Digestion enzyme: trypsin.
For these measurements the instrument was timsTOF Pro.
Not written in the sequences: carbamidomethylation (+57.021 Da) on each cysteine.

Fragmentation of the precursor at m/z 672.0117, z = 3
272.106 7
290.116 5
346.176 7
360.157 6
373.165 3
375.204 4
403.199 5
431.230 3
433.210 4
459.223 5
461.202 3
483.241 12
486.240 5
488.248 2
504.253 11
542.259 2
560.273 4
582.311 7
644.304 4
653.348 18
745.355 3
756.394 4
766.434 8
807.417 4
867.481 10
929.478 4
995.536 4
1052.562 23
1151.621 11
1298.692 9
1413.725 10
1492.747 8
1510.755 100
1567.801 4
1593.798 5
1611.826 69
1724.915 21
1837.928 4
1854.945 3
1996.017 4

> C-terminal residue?
R, that is, arginine.

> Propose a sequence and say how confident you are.
ASMITPDFVGQTIAVHNGR
How sure: secure

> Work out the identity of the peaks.
272.106: b3-H2O | 290.116: b3 | 360.157: int PDF | 375.204: y7-NH3++ | 403.199: b4 | 433.210: int SMIT | 459.223: int PDFV | 461.202: int TPDF | 483.241: y4 | 486.240: b5-H2O | 504.253: b5 | 582.311: y5 | 644.304: int PDFVGQ | 653.348: y6 | 766.434: y7 | 867.481: y8 | 995.536: y9 | 1052.562: y10 | 1151.621: y11 | 1298.692: y12 | 1413.725: y13 | 1492.747: y14-H2O | 1510.755: y14 | 1593.798: y15-H2O | 1611.826: y15 | 1724.915: y16 | 1837.928: y17-H2O

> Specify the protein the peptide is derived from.
Small ribosomal subunit protein uS19 (rpsS, A5FMZ6), residues 37 to 55.

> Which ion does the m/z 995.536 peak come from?
At m/z 995.536: y9, corresponding to the last 9 residues (QTIAVHNGR), charge 1+.

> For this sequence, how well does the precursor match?
theoretical_mz=672.0107; error=+1.5 ppm.